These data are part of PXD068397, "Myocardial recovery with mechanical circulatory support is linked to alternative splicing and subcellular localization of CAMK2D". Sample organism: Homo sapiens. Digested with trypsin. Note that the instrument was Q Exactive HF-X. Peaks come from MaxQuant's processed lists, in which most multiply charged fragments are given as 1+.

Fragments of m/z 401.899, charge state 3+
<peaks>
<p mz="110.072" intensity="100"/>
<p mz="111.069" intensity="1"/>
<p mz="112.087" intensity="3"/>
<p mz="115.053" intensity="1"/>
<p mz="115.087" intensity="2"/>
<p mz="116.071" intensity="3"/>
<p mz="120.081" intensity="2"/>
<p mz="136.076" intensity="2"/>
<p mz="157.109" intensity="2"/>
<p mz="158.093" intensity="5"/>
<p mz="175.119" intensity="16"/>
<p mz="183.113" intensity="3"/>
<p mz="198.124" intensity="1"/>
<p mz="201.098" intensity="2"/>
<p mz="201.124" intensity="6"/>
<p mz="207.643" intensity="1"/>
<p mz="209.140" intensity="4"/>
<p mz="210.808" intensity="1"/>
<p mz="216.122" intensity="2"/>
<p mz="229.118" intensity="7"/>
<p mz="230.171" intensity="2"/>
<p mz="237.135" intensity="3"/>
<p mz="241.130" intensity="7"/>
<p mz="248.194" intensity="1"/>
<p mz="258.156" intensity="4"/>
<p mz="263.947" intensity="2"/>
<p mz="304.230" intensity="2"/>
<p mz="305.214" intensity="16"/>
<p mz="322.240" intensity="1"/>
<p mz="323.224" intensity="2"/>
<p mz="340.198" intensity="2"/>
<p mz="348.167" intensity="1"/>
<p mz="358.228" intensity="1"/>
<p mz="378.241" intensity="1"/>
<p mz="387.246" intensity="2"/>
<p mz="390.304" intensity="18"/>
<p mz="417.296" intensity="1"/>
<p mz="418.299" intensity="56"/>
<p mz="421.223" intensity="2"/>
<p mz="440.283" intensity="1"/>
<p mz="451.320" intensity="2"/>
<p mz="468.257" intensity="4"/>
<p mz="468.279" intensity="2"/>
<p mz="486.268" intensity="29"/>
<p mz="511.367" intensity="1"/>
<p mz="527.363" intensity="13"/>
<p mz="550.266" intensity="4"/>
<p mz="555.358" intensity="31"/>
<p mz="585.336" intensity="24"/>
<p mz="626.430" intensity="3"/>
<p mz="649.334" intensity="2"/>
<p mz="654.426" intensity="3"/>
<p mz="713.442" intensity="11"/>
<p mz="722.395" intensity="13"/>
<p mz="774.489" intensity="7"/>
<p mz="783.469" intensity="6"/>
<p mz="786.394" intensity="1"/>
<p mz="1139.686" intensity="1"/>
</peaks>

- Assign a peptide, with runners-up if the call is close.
  (tmtpro)-LHVEVM(ox)R (fairly confident, 95%)

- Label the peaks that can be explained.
  110.07	immonium H
418.30	b1
555.36	b2
486.27	y4-CH4SO
585.34	y5-CH4SO
390.30	a1
175.12	y1
305.21	intact tag
722.40	y6-CH4SO
527.36	a2
229.12	int(VE)
201.12	int(VE-CO)
783.47	b4
158.09	y1-NH3
209.14	int(HV-CO)
258.16	y2-CH4SO
550.27	y4
112.09	immonium R-NH3
237.14	int(HV)
626.43	a3
654.43	b3
421.22	y3
157.11	y1-H2O
649.33	y5
786.39	y6